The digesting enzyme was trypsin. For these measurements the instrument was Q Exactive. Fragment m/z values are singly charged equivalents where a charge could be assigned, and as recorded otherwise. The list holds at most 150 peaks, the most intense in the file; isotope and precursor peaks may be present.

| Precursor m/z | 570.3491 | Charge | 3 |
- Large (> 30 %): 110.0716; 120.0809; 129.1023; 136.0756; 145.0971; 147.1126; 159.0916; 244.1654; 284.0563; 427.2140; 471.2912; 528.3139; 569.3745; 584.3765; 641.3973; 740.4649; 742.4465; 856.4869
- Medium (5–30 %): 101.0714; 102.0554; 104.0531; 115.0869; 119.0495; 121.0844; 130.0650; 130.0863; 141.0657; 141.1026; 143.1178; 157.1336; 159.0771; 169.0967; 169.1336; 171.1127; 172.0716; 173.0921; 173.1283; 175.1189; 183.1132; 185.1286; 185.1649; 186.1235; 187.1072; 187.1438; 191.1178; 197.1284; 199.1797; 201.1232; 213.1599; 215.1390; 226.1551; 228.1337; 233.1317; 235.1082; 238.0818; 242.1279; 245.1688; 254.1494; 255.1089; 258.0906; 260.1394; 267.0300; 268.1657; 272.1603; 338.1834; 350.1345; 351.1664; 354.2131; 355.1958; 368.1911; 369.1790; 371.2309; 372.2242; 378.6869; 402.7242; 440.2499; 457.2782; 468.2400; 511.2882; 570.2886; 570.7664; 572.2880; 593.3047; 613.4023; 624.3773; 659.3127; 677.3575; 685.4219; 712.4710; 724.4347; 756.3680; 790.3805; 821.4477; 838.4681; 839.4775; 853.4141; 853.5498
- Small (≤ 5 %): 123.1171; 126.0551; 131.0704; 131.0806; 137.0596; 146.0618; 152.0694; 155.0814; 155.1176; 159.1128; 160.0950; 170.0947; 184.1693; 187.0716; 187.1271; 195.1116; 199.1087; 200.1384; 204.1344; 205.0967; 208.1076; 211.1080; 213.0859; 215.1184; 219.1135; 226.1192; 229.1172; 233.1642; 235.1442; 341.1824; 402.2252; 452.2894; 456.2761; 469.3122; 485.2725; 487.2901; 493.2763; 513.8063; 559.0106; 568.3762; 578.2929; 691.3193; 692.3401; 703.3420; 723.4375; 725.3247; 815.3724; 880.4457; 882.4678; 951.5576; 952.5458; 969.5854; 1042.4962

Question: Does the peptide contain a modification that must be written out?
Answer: Yes, this peptide has carbamidomethylation on K4.

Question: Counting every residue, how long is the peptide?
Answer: The peptide has 16 residues.

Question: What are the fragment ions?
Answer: 101.0714 (immonium Q), 129.1023 (y1-H2O), 130.0863 (y1-NH3), 131.0806 (internal GT-CO), 141.0657 (internal GT-H2O), 143.1178 (internal AV-CO), 145.0971 (a2), 147.1126 (y1), 155.0814 (b2-H2O), 157.1336 (internal AL-CO), 159.0771 (internal GT), 171.1127 (internal AV), 172.0716 (internal NG), 173.0921 (b2), 185.1286 (internal AL), 185.1649 (internal LV-CO), 187.1438 (internal TL-CO), 197.1284 (internal TL-H2O), 200.1384 (internal LN-CO), 213.1599 (internal LV), 215.1390 (internal TL), 226.1192 (internal QP), 226.1551 (y2-H2O), 228.1337 (internal LN), 244.1654 (y2), 245.1688 (y2 13C), 254.1494 (b3-H2O), 272.1603 (b3), 354.2131 (y3-H2O), 355.1958 (y3-NH3), 371.2309 (internal GTLV), 372.2242 (y3), 440.2499 (b4-NH3), 457.2782 (b4), 469.3122 (internal VK[Carbamidomethyl]AL), 471.2912 (y4), 511.2882 (b5-NH3), 528.3139 (b5), 584.3765 (y5), 613.4023 (a6), 624.3773 (b6-NH3), 641.3973 (b6), 685.4219 (y6), 712.4710 (a7), 723.4375 (b7-NH3), 724.4347 (y7-H2O), 740.4649 (b7), 742.4465 (y7), 853.5498 (b8), 856.4869 (y8), 951.5576 (y9-H2O), 952.5458 (y9-NH3)

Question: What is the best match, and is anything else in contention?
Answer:
- TAVK[Carbamidomethyl]ALVLNGTLVQPK (strong, 90%)

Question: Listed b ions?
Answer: b2, b3, b4, b5, b6, b7 and b8.

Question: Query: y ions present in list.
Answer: y1, y2, y3, y4, y5, y6, y7 and y8.